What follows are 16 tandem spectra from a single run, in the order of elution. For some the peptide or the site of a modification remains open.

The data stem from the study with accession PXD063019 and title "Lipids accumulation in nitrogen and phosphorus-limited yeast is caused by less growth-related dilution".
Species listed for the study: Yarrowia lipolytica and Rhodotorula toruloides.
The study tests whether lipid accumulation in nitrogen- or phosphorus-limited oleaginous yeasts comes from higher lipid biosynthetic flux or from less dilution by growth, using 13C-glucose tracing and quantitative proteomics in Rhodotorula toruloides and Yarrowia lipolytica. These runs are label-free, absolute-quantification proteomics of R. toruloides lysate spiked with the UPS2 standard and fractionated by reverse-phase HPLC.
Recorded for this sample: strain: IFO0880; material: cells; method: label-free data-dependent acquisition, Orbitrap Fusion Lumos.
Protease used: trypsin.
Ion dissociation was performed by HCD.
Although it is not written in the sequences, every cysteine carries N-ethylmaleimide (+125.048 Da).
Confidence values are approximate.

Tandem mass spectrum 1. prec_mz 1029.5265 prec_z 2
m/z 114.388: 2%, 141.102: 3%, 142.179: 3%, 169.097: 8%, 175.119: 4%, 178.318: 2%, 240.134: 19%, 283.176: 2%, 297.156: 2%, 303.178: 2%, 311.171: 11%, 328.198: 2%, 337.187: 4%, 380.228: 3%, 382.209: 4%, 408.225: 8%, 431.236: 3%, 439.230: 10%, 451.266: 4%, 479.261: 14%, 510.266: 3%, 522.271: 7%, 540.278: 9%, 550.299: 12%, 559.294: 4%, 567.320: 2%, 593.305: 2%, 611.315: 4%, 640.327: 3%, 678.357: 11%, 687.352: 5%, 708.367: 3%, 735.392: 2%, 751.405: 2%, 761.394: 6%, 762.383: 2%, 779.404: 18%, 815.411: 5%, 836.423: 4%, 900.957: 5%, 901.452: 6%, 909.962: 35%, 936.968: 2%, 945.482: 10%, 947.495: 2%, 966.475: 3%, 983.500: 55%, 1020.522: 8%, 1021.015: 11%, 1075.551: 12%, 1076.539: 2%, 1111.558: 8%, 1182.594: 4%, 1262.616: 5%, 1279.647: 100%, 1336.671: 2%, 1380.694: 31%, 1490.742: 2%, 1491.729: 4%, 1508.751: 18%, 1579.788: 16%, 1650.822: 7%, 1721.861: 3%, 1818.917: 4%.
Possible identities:
- PAAPAAAQTPAQPAQQQQQR	0.99
Molecular formula: C86H140N30O29
Backbone bonds with an ion: 17 of 19
Order not shown by the fragments: P1-A2, P13-A14
Identified fragments: 141.10 is a2, 169.10 is b2, 175.12 is y1, 240.13 is b3, 297.16 is PAQ internal, 303.18 is y2, 311.17 is AAPA internal, 337.19 is b4, 380.23 is a5, 408.23 is b5, 431.24 is y3, 439.23 is PAAAQ internal, 451.27 is a6, 479.26 is b6, 540.28 is PAAAQT internal, 550.30 is b7, 559.29 is y4, 593.31 is PAQPAQ internal, 640.33 is y11^2, 678.36 is b8, 687.35 is y5, 751.41 is a9, 761.39 is b9-H2O, 762.38 is b9-NH3, 779.40 is b9, 815.41 is y6, 900.96 is y17-H2O^2, 901.45 is y17-NH3^2, 909.96 is y17^2, 936.97 is y18-NH3^2, 945.48 is y18^2, 947.50 is b11, 966.48 is y8-NH3, 983.50 is y8, 1020.52 is precursor-H2O^2, 1021.02 is precursor-NH3^2, 1075.55 is b12, 1111.56 is y9, 1182.59 is y10, 1262.62 is y11-NH3, 1279.65 is y11, 1380.69 is y12, 1490.74 is y13-H2O, 1491.73 is y13-NH3, 1508.75 is y13, 1579.79 is y14, 1650.82 is y15, 1721.86 is y16, 1818.92 is y17

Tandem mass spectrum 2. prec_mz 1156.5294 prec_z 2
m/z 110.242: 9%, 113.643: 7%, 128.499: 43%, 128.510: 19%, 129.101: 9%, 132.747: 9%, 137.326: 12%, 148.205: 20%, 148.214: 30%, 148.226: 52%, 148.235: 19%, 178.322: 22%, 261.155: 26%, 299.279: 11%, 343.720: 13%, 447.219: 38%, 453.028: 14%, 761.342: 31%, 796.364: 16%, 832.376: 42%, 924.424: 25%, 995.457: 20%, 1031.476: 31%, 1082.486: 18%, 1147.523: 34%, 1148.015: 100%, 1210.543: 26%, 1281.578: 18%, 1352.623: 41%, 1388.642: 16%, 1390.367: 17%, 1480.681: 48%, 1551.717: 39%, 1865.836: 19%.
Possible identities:
- RFAEQ(deam)YQASQAAQAGGAEGENK	0.85
- RFAEQYQ(deam)ASQAAQAGGAEGENK	0.05
The site of the modification is ambiguous.
Molecular formula: C96H146N30O37
Backbone bonds with an ion: 11 of 21
Order not shown by the fragments: R1-Y6, G15-E18, G19-E20, N21-K22
Identified fragments, taking the likeliest candidate: 129.10 is y1-H2O, 261.16 is y2, 447.22 is y4, 761.34 is y8, 796.36 is b6, 832.38 is y9, 924.42 is b7, 995.46 is b8, 1031.48 is y11, 1082.49 is b9, 1147.52 is precursor-H2O^2, 1148.02 is precursor-NH3^2, 1210.54 is b10, 1281.58 is b11, 1352.62 is b12, 1388.64 is y15, 1480.68 is b13, 1551.72 is b14, 1865.84 is b18

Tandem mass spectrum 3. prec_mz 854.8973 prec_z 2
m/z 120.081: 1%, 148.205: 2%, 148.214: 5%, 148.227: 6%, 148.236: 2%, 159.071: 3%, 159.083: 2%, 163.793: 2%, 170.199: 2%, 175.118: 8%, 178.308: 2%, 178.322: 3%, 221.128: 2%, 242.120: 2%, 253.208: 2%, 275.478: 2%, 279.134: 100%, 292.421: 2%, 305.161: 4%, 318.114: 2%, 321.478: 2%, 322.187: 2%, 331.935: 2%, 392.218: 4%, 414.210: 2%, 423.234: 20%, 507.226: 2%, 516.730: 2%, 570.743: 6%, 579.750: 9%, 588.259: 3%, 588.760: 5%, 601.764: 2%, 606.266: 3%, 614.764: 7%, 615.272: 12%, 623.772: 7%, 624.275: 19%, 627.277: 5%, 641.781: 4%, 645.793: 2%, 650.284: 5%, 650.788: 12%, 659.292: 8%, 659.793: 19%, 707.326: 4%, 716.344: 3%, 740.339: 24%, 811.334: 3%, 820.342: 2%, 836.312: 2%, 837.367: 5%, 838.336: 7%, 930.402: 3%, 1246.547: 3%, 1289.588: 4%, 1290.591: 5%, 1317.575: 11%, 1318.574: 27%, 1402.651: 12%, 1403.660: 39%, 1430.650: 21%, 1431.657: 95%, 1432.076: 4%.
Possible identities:
- ARGEGSGGGSNTSGAAIPY	0.85
- something unlisted	0.15
Molecular formula: C69H109N23O28
Backbone bonds with an ion: 6 of 18
Order not shown by the fragments: A1-E4, G5-N11, T12-G14, P18-Y19
Identified fragments: 279.13 is y2, 392.22 is y3, 414.21 is b4, 507.23 is b12-H2O^2, 579.75 is b14-NH3^2, 588.26 is b14^2, 614.76 is b15-H2O^2, 623.77 is b15^2, 650.28 is b16-H2O^2, 650.79 is b16-NH3^2, 659.29 is b16^2, 707.33 is b17-NH3^2, 930.40 is b11, 1246.55 is b15, 1289.59 is a16, 1290.59 is a16 M+1, 1317.58 is b16, 1430.65 is b17

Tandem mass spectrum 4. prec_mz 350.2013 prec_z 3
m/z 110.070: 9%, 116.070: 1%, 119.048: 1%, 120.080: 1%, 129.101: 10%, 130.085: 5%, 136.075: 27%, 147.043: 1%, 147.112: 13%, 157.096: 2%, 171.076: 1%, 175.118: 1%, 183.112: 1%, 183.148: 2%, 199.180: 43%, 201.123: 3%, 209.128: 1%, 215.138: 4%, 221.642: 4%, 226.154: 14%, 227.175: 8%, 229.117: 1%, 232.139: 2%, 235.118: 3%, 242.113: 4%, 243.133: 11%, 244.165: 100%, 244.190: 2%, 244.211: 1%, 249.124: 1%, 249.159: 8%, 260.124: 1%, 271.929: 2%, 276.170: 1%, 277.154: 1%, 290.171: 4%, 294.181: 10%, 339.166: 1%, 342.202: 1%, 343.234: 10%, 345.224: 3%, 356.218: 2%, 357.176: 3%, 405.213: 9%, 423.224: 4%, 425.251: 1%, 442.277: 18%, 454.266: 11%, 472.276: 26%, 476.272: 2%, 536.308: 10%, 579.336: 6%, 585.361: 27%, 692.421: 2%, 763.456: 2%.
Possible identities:
- PSTAIHPIGR	0.90
Molecular formula: C46H77N15O13
Backbone bonds with an ion: 8 of 9
Order not shown by the fragments: S2-T3
Identified fragments: 110.07 is H immonium, 157.10 is a2, 175.12 is y1, 221.64 is y4^2, 232.14 is y2, 290.17 is y5^2, 339.17 is b4-H2O, 345.22 is y3, 357.18 is b4, 425.25 is y4-NH3, 442.28 is y4, 476.27 is y9^2, 579.34 is y5, 692.42 is y6, 763.46 is y7

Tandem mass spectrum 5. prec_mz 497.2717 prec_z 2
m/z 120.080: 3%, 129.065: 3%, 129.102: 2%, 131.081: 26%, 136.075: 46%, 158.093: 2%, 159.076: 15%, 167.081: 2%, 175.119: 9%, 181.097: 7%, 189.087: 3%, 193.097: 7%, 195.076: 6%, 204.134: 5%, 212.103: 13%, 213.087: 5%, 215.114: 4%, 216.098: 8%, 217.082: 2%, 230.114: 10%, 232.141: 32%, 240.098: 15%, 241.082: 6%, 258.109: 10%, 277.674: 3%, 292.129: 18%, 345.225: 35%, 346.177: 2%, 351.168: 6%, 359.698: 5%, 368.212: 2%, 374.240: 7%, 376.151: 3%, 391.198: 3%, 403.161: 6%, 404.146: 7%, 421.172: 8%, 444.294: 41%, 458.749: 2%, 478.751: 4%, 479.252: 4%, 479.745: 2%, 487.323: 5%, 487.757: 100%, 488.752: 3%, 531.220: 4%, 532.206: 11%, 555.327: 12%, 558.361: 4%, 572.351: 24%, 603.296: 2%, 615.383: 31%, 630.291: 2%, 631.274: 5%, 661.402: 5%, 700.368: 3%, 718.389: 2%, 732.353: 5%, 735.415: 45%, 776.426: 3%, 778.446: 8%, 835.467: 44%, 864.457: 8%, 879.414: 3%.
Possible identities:
- SAGYGALGLGK	0.99
Molecular formula: C44H72N12O14
Backbone bonds with an ion: 7 of 10
Order not shown by the fragments: S1-A2, G8-L9, G10-K11
Identified fragments: 129.10 is y1-H2O, 131.08 is a2, 136.08 is Y immonium, 159.08 is b2, 204.13 is y2, 216.10 is b3, 292.13 is AGY internal, 374.24 is y4, 487.32 is y5, 558.36 is y6, 615.38 is y7, 778.45 is y8, 835.47 is y9

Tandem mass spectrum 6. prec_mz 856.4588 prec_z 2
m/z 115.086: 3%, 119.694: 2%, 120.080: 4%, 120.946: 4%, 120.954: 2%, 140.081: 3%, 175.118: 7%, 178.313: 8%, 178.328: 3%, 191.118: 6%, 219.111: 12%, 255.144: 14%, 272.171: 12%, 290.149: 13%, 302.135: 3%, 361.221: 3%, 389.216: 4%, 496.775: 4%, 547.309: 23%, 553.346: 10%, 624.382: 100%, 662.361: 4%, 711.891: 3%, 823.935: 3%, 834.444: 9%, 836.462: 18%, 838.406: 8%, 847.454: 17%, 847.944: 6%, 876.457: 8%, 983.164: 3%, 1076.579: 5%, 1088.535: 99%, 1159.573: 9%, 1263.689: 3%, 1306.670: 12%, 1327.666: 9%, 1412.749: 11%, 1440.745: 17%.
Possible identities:
- AFAVTETRPDAPALPR	0.99
Molecular formula: C76H122N22O23
Backbone bonds with an ion: 10 of 15
Order not shown by the fragments: A1-F2, T5-E6, T7-R8, P9-D10, P12-A13
Identified fragments: 120.08 is F immonium, 175.12 is y1, 191.12 is a2, 219.11 is b2, 255.14 is y2-NH3, 272.17 is y2, 290.15 is b3, 361.22 is a4, 389.22 is b4, 547.31 is y10^2, 553.35 is y5, 624.38 is y6, 662.36 is y12^2, 711.89 is y13^2, 836.46 is y8, 847.45 is precursor-H2O^2, 847.94 is precursor-NH3^2, 876.46 is b8, 1076.58 is y10-NH3, 1088.54 is b10, 1159.57 is b11, 1306.67 is y12-NH3, 1327.67 is b13, 1412.75 is a14, 1440.75 is b14

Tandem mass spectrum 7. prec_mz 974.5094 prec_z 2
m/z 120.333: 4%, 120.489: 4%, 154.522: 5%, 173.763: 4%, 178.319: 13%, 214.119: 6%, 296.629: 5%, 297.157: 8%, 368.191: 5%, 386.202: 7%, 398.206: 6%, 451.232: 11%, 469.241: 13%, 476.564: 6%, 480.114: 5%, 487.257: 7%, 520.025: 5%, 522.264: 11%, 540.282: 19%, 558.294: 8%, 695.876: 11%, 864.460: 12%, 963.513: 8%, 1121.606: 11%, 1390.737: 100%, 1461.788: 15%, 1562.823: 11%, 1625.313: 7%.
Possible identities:
- AAATATAPTASAVGAQATAFAK	0.90
Molecular formula: C84H138N24O29
Backbone bonds with an ion: 7 of 21
Order not shown by the fragments: T4-A5, P8-A10, S11-A12, G14-K22
Identified fragments: 214.12 is b3, 297.16 is b4-H2O, 368.19 is b5-H2O, 386.20 is b5, 469.24 is b6-H2O, 487.26 is b6, 540.28 is b7-H2O, 558.29 is b7, 695.88 is y15^2, 864.46 is y9, 963.51 is y10, 1121.61 is y12, 1390.74 is y15, 1461.79 is y16, 1562.82 is y17

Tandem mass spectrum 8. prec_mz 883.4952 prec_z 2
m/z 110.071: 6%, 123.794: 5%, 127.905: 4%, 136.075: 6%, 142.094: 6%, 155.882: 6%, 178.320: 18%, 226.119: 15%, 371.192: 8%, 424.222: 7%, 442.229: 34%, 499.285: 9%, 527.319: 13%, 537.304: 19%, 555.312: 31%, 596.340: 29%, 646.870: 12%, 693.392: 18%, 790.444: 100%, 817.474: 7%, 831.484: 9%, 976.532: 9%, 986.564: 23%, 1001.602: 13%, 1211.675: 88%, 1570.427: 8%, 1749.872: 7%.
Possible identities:
- TPTAALPQPVPPPPPASK	0.90
Molecular formula: C82H132N20O23
Backbone bonds with an ion: 8 of 17
Order not shown by the fragments: T1-A4, P7-Q8, P9-V10, P14-K18
Identified fragments: 226.12 is PQ internal, 371.19 is b4, 424.22 is b5-H2O, 442.23 is b5, 499.29 is y5, 527.32 is a6, 537.30 is b6-H2O, 555.31 is b6, 596.34 is y6, 693.39 is y7, 790.44 is y8, 986.56 is y10, 1211.68 is y12

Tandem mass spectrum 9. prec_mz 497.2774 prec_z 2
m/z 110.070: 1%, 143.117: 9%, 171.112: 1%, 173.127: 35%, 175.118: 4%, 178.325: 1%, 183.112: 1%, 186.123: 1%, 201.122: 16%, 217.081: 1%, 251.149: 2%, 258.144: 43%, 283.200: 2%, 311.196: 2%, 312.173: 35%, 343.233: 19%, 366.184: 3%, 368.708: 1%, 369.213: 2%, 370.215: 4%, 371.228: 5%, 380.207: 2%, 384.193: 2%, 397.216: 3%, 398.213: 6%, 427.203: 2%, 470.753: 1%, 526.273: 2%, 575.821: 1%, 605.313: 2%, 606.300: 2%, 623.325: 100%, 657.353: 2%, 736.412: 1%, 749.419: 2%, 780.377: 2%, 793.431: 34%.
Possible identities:
- SIGIPVDHR	0.99
Molecular formula: C43H72N14O13
Backbone bonds with an ion: 7 of 8
Order not shown by the fragments: S1-I2
Identified fragments: 110.07 is H immonium, 143.12 is IG-CO internal, 171.11 is IG internal, 173.13 is a2, 175.12 is y1, 183.11 is b2-H2O, 201.12 is b2, 258.14 is b3, 312.17 is y2, 343.23 is a4, 368.71 is y6^2, 371.23 is b4, 397.22 is y7^2, 427.20 is y3, 526.27 is y4, 605.31 is y5-H2O, 606.30 is y5-NH3, 623.33 is y5, 736.41 is y6, 793.43 is y7

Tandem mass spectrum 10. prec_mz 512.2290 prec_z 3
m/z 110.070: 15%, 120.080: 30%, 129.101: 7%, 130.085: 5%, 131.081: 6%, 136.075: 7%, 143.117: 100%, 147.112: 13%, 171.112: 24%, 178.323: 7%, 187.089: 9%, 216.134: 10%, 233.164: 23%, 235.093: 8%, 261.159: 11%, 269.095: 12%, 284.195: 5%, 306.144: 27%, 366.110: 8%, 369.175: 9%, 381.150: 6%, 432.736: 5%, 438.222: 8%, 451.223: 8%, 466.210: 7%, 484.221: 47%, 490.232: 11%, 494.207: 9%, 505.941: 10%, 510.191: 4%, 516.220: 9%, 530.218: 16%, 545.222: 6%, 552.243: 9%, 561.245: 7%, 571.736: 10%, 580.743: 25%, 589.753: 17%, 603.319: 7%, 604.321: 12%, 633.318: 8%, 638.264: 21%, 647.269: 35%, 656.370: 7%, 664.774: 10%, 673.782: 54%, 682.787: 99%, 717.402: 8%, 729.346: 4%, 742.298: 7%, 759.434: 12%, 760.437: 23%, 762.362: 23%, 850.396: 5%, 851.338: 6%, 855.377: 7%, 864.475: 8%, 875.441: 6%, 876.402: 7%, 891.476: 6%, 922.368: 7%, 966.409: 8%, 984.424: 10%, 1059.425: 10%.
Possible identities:
- GLADGHEICAHTW	0.99
Molecular formula: C67H95N19O21S
Backbone bonds with an ion: 8 of 12
Order not shown by the fragments: G1-L2, C9-H11, T12-W13
Identified fragments: 110.07 is H immonium, 143.12 is a2, 171.11 is b2, 306.14 is y2, 381.15 is ADGH internal, 552.24 is y8-H2O^2, 561.25 is y8^2, 580.74 is y9-H2O^2, 589.75 is y9^2, 638.26 is y10-H2O^2, 647.27 is y10^2, 673.78 is y11-H2O^2, 682.79 is y11^2, 742.30 is y5, 855.38 is y6, 966.41 is y7-H2O, 984.42 is y7

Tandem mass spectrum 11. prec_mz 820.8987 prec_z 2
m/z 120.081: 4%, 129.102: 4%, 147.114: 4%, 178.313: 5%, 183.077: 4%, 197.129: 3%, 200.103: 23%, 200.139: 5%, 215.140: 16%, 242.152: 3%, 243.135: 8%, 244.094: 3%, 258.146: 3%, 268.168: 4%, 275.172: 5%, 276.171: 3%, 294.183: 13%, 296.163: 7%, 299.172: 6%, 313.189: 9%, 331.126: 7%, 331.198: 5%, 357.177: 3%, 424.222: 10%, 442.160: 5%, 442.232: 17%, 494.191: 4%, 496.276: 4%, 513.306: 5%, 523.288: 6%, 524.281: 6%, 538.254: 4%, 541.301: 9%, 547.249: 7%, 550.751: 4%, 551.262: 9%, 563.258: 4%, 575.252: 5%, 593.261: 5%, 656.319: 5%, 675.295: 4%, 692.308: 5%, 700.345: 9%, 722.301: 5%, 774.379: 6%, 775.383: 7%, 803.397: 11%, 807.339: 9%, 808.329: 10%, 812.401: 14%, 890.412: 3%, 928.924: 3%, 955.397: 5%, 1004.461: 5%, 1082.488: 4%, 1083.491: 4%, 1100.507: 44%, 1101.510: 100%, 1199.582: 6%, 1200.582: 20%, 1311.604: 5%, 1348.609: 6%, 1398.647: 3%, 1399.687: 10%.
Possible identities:
- EIAQVPNDHVEDFK	0.99
Molecular formula: C72H109N19O25
Backbone bonds with an ion: 7 of 13
Order not shown by the fragments: E1-I2, A3-Q4, P6-D8, H9-V10, E11-D12
Identified fragments: 120.08 is F immonium, 129.10 is y1-H2O, 147.11 is y1, 215.14 is a2, 243.14 is b2, 276.17 is y2-H2O, 294.18 is y2, 296.16 is b3-H2O, 299.17 is AQV internal, 313.19 is IAQ internal, 424.22 is b4-H2O, 442.23 is b4, 513.31 is a5, 523.29 is b5-H2O, 538.25 is y4, 541.30 is b5, 563.26 is PNDHV internal, 692.31 is PNDHVE internal, 774.38 is y6, 1082.49 is y9-H2O, 1083.49 is y9-H2O M+1, 1100.51 is y9, 1199.58 is y10

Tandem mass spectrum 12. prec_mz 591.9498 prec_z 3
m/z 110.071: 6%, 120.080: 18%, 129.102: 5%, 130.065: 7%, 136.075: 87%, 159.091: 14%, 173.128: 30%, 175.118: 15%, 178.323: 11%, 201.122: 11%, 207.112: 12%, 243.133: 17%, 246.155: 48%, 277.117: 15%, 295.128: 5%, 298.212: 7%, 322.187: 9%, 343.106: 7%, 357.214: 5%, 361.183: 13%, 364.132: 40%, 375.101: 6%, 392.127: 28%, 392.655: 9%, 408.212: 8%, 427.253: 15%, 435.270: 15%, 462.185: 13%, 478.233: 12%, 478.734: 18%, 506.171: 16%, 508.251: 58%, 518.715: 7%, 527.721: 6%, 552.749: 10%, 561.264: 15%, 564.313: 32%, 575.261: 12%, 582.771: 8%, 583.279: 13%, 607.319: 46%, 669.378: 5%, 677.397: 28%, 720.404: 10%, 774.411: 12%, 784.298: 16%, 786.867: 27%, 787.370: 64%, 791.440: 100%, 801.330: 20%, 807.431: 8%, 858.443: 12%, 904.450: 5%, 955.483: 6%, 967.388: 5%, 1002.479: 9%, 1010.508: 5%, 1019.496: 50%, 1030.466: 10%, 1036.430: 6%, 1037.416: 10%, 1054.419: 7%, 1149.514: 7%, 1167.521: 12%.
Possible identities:
- WTNHFDPS(-h2o)SLVFDAR	0.85
- something unlisted	0.15
Molecular formula: C82H112N22O23
Backbone bonds with an ion: 8 of 14
Order not shown by the fragments: W1-D6, P7-S8
Identified fragments: 110.07 is H immonium, 120.08 is F immonium, 159.09 is W immonium, 175.12 is y1, 246.16 is y2, 361.18 is y3, 392.66 is b6-NH3^2, 508.25 is y4, 518.72 is b9-H2O^2, 527.72 is b9^2, 575.26 is b10-H2O^2, 607.32 is y5, 720.40 is y6, 784.30 is b6-NH3, 801.33 is b6, 807.43 is y7, 858.44 is y8-H2O, 1036.43 is b9-H2O, 1037.42 is b9-NH3, 1149.51 is b10-H2O, 1167.52 is b10

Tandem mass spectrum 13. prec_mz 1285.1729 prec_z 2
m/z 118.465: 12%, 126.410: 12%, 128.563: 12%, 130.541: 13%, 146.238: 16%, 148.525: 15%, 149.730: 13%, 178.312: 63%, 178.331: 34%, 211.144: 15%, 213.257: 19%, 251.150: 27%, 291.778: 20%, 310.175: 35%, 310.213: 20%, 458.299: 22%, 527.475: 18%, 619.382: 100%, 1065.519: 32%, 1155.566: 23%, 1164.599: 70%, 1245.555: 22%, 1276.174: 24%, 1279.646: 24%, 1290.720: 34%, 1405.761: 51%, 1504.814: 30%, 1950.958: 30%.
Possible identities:
- HLEGLSGEEIVN(deam)TELATGVPIVYK	0.85
- something unlisted	0.15
Molecular formula: C115H185N27O39
Backbone bonds with an ion: 6 of 23
Order not shown by the fragments: H1-L2, E3-I10, T13-V19, P20-V22, Y23-K24
Identified fragments: 211.14 is PI internal, 251.15 is b2, 310.18 is y2, 310.21 is VPI internal, 619.38 is y5, 1065.52 is b10, 1164.60 is b11, 1276.17 is precursor-H2O^2, 1290.72 is y12, 1405.76 is y13, 1504.81 is y14, 1950.96 is b19

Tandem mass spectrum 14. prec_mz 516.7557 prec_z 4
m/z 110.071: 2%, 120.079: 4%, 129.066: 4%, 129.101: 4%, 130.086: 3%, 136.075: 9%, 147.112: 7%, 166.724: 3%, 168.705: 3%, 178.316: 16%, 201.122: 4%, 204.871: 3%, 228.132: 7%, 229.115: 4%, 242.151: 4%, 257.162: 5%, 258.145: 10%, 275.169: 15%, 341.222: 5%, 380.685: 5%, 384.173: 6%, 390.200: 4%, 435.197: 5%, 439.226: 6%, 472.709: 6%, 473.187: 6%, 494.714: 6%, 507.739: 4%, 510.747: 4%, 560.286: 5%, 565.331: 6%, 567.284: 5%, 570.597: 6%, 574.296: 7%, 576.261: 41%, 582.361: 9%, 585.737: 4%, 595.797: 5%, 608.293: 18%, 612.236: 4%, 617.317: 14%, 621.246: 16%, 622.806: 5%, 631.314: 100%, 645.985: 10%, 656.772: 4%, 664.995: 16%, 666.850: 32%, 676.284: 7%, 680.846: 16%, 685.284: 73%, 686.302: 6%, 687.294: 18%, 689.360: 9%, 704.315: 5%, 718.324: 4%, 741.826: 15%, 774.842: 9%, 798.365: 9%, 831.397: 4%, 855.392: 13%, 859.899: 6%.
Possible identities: no peptide assigned

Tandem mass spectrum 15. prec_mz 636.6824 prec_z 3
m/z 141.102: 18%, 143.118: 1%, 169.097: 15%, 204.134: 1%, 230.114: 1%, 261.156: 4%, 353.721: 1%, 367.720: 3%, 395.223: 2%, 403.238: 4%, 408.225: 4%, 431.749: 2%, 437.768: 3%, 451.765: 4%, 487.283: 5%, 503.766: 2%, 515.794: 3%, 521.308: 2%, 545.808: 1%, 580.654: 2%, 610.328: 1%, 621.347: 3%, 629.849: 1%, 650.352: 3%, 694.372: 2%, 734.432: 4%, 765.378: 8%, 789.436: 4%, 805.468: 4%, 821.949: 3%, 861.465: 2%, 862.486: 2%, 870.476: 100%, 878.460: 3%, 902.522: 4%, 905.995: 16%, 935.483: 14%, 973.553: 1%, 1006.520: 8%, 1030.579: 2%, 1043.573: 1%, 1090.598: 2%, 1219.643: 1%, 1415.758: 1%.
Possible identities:
- PAPARPAAGLAGLDELFGGK	0.99
Molecular formula: C86H138N24O25
Backbone bonds with an ion: 14 of 19
Order not shown by the fragments: A4-R5, P6-G9, G19-K20
Identified fragments: 141.10 is a2, 169.10 is b2, 204.13 is y2, 261.16 is y3, 395.22 is b9^2, 408.23 is y4, 451.77 is b10^2, 487.28 is b11^2, 503.77 is y10^2, 515.79 is b12^2, 521.31 is y5, 580.65 is y18^3, 629.85 is b14^2, 650.35 is y6, 694.37 is b15^2, 765.38 is y7, 789.44 is b9, 821.95 is y17^2, 861.47 is y18-H2O^2, 870.48 is y18^2, 878.46 is y8, 902.52 is b10, 906.00 is y19^2, 935.48 is y9, 973.55 is b11, 1006.52 is y10, 1030.58 is b12, 1415.76 is y15

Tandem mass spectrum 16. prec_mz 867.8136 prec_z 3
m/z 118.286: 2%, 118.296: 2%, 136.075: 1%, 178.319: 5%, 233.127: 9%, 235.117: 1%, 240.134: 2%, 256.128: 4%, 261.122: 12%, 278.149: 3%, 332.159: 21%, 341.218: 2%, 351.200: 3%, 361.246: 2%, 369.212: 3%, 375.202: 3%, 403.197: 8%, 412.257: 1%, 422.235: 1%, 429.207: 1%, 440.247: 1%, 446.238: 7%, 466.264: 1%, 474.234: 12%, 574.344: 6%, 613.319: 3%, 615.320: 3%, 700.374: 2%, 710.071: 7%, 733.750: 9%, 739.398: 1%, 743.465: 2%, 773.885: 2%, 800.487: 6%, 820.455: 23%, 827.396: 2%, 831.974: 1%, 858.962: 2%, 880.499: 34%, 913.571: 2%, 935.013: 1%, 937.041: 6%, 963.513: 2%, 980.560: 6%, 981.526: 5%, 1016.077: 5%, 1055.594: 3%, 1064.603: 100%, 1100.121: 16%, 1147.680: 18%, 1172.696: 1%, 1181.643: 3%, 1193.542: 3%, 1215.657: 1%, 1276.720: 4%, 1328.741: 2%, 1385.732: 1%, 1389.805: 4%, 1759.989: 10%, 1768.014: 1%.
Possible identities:
- AAPYAPASLPSSVLEPHLGPTAITIK	0.99
Molecular formula: C120H193N29O35
Backbone bonds with an ion: 16 of 25
Order not shown by the fragments: S11-V13, P16-H17, P20-I23, T24-K26
Identified fragments: 136.08 is Y immonium, 233.13 is PY-CO internal, 235.12 is PH internal, 240.13 is b3, 256.13 is PAS internal, 261.12 is PY internal, 332.16 is APY internal, 361.25 is y3, 369.21 is PASL internal, 375.20 is a4, 403.20 is b4, 446.24 is a5, 466.26 is PASLP internal, 474.23 is b5, 574.34 is y11^2, 613.32 is PSSVLE internal, 743.47 is y7, 800.49 is y8, 820.46 is y24^3, 831.97 is y16^2, 880.50 is y17^2, 913.57 is y9, 937.04 is y18^2, 980.56 is y19^2, 1016.08 is y20^2, 1055.59 is y21-H2O^2, 1064.60 is y21^2, 1100.12 is y22^2, 1147.68 is y11, 1181.64 is y23^2, 1276.72 is y12, 1389.81 is y13, 1759.99 is y17